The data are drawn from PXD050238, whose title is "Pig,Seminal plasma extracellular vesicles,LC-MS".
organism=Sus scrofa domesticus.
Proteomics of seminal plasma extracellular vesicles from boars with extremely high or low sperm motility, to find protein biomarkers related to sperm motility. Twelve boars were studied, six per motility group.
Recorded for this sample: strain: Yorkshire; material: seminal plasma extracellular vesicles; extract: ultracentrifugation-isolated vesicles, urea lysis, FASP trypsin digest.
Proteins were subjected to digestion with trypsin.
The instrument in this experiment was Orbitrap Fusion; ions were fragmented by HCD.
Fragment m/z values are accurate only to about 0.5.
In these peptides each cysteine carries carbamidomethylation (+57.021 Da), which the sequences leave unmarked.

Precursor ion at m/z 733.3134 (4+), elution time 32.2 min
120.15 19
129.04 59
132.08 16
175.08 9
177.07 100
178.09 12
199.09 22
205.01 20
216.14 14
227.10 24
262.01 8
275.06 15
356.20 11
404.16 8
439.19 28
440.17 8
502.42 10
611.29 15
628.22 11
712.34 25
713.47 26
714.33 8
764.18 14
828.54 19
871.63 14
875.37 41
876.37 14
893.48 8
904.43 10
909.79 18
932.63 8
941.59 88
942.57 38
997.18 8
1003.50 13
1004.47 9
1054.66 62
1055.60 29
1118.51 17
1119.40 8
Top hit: GFNCESKPEPEETCFDKYTGN(deam)TYR
Confidence: strong, 95%
PTMs: deamidation on N21 | Elemental formula: C125H180N32O46S2 | Precursor error: +2.5 ppm | Share of listed intensity explained: 63% | Bond coverage: 13 of 23 | Measured neutral mass: 2929.224 Da | Residues whose order the peaks leave open: G1-F2, C4-K7, P8-E9, P10-E11, C14-D16, G20-N21, T22-Y23
Explained peaks: 120.15 [imm. F]; 175.08 [y1]; 177.07 [a2]; 205.01 [b2]; 439.19 [y3]; 440.17 [y3 isotope]; 502.42 [y8++]; 611.29 [y5]; 628.22 [y15+++]; 712.34 [y6]; 713.47 [y11++]; 764.18 [y12++]; 828.54 [y13++]; 871.63 [y21+++]; 875.37 [y7]; 876.37 [y7 isotope]; 932.63 [y15-H2O++]; 941.59 [y15++]; 997.18 [y16-H2O++]; 1003.50 [y8]; 1004.47 [y8 isotope]; 1054.66 [y17++]